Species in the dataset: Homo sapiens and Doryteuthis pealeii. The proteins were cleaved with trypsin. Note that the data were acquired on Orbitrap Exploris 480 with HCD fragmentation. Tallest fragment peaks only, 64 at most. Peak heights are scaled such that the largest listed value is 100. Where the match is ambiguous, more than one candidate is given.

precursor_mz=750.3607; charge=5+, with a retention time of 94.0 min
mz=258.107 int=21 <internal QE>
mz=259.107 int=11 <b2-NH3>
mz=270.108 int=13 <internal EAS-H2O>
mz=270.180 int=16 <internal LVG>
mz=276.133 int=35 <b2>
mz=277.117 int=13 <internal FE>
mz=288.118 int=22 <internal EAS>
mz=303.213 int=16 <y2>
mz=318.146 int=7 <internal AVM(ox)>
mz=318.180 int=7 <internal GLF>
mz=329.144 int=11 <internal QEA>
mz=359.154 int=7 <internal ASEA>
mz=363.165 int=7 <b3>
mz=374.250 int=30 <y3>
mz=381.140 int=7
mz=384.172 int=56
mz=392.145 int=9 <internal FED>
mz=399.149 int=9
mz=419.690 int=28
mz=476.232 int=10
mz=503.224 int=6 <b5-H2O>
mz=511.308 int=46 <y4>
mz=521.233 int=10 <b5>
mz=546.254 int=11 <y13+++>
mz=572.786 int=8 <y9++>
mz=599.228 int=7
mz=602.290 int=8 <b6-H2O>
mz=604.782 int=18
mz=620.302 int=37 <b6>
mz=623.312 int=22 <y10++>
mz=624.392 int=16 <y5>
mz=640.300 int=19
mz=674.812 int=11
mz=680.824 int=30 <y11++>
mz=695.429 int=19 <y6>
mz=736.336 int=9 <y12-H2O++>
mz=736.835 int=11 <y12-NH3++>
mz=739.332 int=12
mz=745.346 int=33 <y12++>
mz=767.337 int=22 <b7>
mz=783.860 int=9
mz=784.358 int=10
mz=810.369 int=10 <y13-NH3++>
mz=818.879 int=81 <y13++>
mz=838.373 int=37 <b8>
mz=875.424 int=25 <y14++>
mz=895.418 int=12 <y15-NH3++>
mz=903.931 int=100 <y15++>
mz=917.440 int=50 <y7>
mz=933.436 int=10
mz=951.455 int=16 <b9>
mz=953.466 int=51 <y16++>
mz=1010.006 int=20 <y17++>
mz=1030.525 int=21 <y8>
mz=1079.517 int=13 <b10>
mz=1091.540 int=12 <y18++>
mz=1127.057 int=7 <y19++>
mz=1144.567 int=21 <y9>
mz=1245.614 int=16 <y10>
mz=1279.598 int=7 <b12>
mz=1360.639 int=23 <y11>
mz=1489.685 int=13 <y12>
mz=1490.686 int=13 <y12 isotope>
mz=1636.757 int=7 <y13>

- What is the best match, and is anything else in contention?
  FQSSAVM(ox)ALQEASEAYLVGLFEDTNLC(cys)AIHAKR (confidence 90%)

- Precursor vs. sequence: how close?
  The theoretical value, m/z 750.3621, yields a relative error of -1.9 ppm.

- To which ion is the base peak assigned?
  The ion at m/z 903.931 is y15++, corresponding to the last 15 residues (GLFEDTNLCAIHAKR), charge 2+.